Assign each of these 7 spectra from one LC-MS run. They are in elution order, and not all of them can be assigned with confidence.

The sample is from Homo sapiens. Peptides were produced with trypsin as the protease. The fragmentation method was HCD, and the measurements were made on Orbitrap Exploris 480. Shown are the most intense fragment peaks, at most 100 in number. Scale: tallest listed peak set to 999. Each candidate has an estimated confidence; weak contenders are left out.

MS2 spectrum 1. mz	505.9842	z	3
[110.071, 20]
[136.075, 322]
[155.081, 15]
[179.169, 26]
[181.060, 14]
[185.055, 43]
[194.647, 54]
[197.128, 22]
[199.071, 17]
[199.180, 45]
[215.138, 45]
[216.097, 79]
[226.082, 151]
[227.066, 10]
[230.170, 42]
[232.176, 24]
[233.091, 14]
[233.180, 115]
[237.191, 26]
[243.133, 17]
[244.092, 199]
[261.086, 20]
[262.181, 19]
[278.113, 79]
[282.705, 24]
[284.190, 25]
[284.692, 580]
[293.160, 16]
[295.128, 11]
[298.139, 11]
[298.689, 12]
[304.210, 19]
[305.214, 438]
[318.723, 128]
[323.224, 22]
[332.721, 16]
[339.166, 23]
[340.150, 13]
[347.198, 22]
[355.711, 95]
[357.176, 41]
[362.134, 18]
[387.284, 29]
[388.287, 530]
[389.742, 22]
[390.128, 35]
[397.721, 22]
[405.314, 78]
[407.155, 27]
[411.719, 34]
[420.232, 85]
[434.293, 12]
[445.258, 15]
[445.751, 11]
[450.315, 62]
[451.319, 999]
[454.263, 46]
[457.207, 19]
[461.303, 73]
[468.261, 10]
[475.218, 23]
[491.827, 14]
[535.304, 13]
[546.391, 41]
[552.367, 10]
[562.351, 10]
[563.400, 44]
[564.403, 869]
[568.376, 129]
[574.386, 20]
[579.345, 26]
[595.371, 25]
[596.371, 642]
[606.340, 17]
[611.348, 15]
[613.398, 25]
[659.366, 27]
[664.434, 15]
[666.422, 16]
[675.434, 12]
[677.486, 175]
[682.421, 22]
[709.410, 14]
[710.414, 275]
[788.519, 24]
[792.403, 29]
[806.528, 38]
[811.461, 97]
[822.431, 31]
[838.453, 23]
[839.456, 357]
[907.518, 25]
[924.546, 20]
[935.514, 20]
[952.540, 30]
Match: K[+304.2071]YNELLK[+304.2071] (confidence 60%); [+304.2071]-KYNELLK[+304.2071] (confidence 10%)
The doubt is over which residue is modified.
Neutral mass: 1514.931 Da
Fragment annotation (first sequence):
  451.319 y(1)
  564.403 y(2)
  596.371 b(2)
  305.214 intact tag
  839.456 b(4)
  136.075 immonium Y
  710.414 b(3)
  244.092 int NE
  677.486 y(3)
  226.082 int NE-H2O
  568.376 a(2)
  811.461 a(4)
  355.711 b(3)++
  420.232 b(4)++
  278.113 int YN
  216.097 int NE-CO
  405.314 a(1)
  215.138 int EL-CO
  357.176 int NEL
  546.391 y(2)-H2O
  806.528 y(4)
  411.719 b(4)-NH3++
  822.431 b(4)-NH3
  952.540 b(5)
  407.155 int YNE
  579.345 b(2)-NH3
  788.519 y(4)-H2O
  282.705 y(2)++
  339.166 int NEL-H2O
  682.421 a(3)
  347.198 b(3)-NH3++
  924.546 a(5)
  935.514 b(5)-NH3
  243.133 int EL
  434.293 y(1)-NH3
  298.689 b(2)++
  468.261 b(5)-NH3++

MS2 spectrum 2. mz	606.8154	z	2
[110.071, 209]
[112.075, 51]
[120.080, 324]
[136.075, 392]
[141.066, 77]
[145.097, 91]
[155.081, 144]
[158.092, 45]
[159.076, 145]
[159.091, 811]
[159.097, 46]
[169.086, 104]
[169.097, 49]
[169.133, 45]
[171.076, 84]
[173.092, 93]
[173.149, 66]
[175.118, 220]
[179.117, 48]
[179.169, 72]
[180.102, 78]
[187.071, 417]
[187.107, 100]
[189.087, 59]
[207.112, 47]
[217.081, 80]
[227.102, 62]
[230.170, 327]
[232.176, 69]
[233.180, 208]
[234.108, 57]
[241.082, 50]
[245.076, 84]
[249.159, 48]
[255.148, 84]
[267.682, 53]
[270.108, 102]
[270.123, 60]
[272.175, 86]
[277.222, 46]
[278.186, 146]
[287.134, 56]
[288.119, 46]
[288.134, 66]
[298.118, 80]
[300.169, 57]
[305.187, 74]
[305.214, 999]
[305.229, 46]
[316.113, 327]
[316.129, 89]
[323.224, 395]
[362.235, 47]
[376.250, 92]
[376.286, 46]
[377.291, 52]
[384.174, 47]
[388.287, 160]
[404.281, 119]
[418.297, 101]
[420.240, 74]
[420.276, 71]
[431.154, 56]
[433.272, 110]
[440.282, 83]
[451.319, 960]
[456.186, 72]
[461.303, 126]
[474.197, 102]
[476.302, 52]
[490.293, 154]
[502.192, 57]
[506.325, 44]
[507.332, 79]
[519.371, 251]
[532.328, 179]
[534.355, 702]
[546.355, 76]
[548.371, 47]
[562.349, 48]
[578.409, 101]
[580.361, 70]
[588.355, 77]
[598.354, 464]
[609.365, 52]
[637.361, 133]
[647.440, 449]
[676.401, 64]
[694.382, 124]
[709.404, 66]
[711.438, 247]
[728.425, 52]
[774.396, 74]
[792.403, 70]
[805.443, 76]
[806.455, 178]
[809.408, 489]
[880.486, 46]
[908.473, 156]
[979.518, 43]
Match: ADEWLM[+15.9949]K[+304.2071] (confidence 98%)
Neutral mass: 1211.616 Da
Fragment annotation:
  305.214 intact tag
  451.319 y(1)
  159.091 immonium W
  534.355 y(2)-CH4SO
  598.354 y(2)
  647.440 y(3)-CH4SO
  187.071 b(2)
  316.113 b(3)
  711.438 y(3)
  159.076 a(2)
  474.197 a(4)
  502.192 b(4)
  431.154 int DEW
  880.486 y(4)-NH3
  288.119 a(3)

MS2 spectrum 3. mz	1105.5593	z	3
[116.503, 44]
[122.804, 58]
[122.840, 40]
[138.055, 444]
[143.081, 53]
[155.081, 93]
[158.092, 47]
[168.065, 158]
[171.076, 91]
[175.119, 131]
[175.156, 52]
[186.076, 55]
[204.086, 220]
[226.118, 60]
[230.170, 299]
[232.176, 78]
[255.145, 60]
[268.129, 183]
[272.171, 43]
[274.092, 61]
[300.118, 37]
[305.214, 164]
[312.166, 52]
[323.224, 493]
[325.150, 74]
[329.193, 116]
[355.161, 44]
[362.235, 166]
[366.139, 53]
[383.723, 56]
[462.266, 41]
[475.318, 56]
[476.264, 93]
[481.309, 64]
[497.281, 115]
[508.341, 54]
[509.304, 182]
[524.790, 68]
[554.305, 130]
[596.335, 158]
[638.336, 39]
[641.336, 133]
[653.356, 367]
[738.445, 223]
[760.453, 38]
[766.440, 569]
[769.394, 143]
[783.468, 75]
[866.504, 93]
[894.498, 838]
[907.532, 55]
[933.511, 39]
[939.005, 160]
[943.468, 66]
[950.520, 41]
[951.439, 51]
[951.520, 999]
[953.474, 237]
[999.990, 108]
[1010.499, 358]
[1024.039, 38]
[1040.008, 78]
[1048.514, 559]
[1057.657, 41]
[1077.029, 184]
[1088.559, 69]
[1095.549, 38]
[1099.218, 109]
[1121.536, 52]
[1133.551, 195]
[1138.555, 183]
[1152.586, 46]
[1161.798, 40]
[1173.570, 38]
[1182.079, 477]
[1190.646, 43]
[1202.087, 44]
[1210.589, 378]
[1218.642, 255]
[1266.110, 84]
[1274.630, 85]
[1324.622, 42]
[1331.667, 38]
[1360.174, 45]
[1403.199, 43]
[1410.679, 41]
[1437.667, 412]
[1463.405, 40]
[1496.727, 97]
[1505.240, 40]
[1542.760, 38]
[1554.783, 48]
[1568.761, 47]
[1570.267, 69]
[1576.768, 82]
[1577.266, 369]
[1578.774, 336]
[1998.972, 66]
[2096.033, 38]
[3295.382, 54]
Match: [+304.2071]-GHRGFSGLQGPPGPPGSPGEQGPSGASGPAGPR via the M+3 peak (confidence 90%)
From protein: Collagen alpha-1(I) chain (COL1A1, P02452)
Protein's organism: Homo sapiens
Neutral mass: 3313.656 Da (M+3 peak)
Fragment annotation:
  1010.499 y(12)
  953.474 y(11)
  1138.555 y(13)
  362.235 b(1)
  305.214 intact tag
  769.394 y(9)
  641.336 y(7)
  175.119 y(1)
  554.305 y(6)
  329.193 y(3)
  497.281 y(5)
  255.145 y(2)-NH3
  1121.536 y(13)-NH3
  312.166 y(3)-NH3
  158.092 y(1)-NH3
  272.171 y(2)
  1324.622 y(15)

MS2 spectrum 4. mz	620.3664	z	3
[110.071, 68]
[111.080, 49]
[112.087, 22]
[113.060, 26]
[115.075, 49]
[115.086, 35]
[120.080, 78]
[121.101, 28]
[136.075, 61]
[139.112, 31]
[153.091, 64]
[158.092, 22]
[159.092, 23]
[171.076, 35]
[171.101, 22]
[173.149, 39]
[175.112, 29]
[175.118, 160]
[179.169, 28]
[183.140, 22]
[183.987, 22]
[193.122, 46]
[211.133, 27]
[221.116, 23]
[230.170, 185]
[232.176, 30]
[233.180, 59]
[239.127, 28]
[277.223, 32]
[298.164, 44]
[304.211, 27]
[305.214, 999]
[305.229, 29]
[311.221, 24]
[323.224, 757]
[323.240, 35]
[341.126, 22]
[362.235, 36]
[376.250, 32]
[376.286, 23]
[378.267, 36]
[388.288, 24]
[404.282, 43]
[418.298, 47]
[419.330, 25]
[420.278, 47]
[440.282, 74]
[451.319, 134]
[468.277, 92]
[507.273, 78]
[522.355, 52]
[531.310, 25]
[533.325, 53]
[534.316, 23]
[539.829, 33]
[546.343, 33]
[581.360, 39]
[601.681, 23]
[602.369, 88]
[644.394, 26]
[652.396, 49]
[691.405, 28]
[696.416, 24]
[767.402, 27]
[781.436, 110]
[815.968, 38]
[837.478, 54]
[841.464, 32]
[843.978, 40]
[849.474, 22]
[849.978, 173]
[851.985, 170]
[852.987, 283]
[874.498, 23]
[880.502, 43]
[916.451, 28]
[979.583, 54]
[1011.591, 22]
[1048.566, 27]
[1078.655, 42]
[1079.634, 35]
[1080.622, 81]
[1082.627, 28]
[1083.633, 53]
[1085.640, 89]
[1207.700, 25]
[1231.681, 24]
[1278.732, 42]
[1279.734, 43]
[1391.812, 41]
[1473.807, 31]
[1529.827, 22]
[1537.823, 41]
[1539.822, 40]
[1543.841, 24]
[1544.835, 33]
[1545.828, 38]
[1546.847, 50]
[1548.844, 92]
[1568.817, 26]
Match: [+304.2071]-YLAEVATGE[+14.0157]K[+304.2071]R (confidence 35%)
Neutral mass: 1858.077 Da
Fragment annotation:
  305.214 intact tag
  175.118 y(1)
  781.436 b(4)
  468.277 b(1)
  440.282 a(1)
  136.075 immonium Y
  979.583 y(6)
  652.396 b(3)
  880.502 b(5)
  1279.734 y(9) isotope
  1078.655 y(7)
  1278.732 y(9)
  1391.812 y(10)
  581.360 b(2)
  539.829 y(7)++
  304.211 y(2)++
  1207.700 y(8)
  531.310 y(7)-NH3++
  696.416 y(10)++
  112.087 immonium R-NH3
  158.092 y(1)-NH3

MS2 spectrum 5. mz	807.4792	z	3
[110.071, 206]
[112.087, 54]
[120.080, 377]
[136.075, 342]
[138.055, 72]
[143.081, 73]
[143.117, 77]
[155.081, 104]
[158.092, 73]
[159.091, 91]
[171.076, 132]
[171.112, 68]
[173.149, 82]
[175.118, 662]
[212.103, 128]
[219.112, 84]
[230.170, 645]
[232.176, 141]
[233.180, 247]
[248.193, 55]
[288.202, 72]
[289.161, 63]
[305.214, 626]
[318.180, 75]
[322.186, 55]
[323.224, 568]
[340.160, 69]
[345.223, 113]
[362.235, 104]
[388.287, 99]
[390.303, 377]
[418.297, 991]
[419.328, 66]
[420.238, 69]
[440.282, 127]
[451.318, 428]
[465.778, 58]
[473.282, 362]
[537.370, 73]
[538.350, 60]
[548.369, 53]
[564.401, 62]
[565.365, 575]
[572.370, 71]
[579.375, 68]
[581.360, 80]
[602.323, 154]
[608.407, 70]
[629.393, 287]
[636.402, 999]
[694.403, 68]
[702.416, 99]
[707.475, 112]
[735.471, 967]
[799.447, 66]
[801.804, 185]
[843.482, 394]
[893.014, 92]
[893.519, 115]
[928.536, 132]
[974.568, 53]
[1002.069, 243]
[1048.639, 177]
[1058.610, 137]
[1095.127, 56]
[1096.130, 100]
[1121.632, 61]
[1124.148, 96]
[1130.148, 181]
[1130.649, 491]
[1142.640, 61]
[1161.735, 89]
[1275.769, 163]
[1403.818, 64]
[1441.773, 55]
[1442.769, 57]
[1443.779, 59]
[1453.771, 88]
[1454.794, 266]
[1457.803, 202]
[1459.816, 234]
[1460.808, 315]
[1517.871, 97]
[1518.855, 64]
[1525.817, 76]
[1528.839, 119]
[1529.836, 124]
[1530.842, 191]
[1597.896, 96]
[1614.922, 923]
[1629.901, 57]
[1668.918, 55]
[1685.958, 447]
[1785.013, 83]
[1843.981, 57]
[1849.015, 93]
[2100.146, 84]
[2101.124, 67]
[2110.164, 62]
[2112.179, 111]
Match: [+304.2071]-LFAVAPNQNLK[+304.2071]E[+14.0157]QGLR (confidence 85%)
From protein: Collagen alpha-2(VI) chain (COL6A2, P12110)
Protein's organism: Homo sapiens
Neutral mass: 2419.416 Da
Fragment annotation:
  636.402 b(3)
  418.297 b(1)
  735.471 b(4)
  1614.922 y(11)
  175.118 y(1)
  305.214 intact tag
  565.365 b(2)
  1685.958 y(12)
  843.482 y(12)++
  120.080 immonium F
  390.303 a(1)
  473.282 y(4)
  1002.069 y(15)++
  801.804 p-NH3+++
  1048.639 y(6)
  1275.769 y(8)
  1058.610 b(14)-NH3++
  928.536 y(14)++
  212.103 int PN
  893.519 y(13)++ isotope
  345.223 y(3)
  707.475 a(4)
  702.416 y(9)++
  1517.871 y(10)
  1597.896 y(11)-NH3
  893.014 y(13)++
  219.112 int FA
  1785.013 y(13)
  581.360 y(7)++
  143.117 int AV-CO
  318.180 int FAV
  537.370 a(2)
  158.092 y(1)-NH3
  288.202 y(2)
  608.407 a(3)
  340.160 int PNQ
  171.112 int AV
  799.447 y(11)-NH3++
  1403.818 y(9)
  1668.918 y(12)-NH3
  112.087 immonium R-NH3
  974.568 b(12)++

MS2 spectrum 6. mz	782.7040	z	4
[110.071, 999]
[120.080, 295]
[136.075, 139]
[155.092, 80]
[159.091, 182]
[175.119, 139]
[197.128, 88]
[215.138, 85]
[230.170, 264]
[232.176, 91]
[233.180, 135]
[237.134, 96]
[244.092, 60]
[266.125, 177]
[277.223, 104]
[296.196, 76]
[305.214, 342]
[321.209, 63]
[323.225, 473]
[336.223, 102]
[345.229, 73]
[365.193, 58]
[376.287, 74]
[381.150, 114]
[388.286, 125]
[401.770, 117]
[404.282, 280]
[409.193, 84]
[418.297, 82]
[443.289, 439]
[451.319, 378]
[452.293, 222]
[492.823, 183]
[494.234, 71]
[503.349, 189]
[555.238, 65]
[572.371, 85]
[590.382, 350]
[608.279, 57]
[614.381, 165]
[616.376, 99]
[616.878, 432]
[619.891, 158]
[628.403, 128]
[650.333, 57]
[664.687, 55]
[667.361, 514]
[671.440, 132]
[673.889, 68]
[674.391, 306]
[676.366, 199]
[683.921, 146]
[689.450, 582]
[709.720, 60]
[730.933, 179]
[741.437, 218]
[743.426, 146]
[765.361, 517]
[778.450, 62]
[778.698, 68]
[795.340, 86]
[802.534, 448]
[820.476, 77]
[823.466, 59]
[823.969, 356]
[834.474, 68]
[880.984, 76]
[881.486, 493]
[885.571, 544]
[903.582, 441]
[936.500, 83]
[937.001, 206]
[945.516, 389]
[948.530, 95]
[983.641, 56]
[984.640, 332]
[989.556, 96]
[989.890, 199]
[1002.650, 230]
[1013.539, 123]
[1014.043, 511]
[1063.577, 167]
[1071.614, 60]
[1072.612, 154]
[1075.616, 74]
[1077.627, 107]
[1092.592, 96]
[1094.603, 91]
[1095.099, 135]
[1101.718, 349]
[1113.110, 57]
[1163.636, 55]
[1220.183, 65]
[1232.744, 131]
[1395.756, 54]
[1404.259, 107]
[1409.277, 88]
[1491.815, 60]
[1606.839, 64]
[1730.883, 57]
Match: [+304.2071]-VVSVLTVVHQDWLN[+0.9840]GK[+304.2071]EYK[+304.2071] (confidence 99%)
From protein: Immunoglobulin heavy constant gamma 2 (IGHG2, P01859)
Protein's organism: Homo sapiens
Neutral mass: 3126.787 Da
Fragment annotation:
  110.071 immonium H
  689.450 b(4)
  885.571 b(6)-H2O
  1014.043 y(11)++
  881.486 y(9)++
  802.534 b(5)
  903.582 b(6)
  616.878 y(5)++
  945.516 y(10)++
  451.319 y(1)
  823.969 y(8)++
  590.382 b(3)
  1101.718 b(8)
  305.214 intact tag
  984.640 b(7)-H2O
  674.391 y(6)++
  404.282 b(1)
  1002.650 b(7)
  741.437 b(11)++
  937.001 y(10)-NH3++
  676.366 y(11)+++
  503.349 b(2)
  159.091 immonium W
  730.933 y(7)++
  266.125 int HQ
  1063.577 y(12)++
  614.381 y(2)
  619.891 b(9)++
  683.921 b(10)++
  743.426 y(3)
  136.075 immonium Y
  671.440 b(4)-H2O
  1232.744 y(5)
  381.150 int HQD
  237.134 int VH
  948.530 b(14)++
  197.128 int LT-H2O
  572.371 b(3)-H2O
  215.138 int LT
  376.287 a(1)
  834.474 b(12)++
  778.698 p-NH3++++ isotope
  1220.183 y(15)++
  778.450 p-NH3++++
  244.092 int QD
  365.193 int VHQ
  1113.110 y(13)++
  1163.636 y(14)++

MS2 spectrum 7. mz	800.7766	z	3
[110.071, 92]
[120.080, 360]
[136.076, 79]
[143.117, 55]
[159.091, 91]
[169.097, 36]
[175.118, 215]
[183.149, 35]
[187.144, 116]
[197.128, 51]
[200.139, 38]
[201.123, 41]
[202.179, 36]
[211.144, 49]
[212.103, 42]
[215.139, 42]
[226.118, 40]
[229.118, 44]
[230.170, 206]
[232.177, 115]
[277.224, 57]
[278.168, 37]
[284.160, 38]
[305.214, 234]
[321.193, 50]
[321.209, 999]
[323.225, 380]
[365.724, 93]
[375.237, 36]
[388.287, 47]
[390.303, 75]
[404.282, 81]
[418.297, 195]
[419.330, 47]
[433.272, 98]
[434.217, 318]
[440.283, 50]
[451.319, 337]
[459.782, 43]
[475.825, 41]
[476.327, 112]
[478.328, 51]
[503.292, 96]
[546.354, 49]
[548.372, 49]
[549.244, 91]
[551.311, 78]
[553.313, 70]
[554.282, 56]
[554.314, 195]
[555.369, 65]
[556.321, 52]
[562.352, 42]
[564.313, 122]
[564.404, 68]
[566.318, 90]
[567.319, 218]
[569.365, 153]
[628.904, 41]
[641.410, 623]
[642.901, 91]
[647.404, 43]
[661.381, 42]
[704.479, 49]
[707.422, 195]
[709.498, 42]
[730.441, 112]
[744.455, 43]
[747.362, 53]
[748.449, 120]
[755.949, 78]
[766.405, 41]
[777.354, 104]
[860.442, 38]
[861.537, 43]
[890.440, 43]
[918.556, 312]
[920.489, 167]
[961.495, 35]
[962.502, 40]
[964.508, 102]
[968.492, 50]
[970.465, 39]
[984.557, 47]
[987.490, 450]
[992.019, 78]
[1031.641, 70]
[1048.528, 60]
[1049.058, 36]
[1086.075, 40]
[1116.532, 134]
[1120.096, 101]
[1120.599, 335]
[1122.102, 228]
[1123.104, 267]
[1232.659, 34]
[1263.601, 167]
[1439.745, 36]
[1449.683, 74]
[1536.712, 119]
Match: unidentified
Neutral mass: 2399.308 Da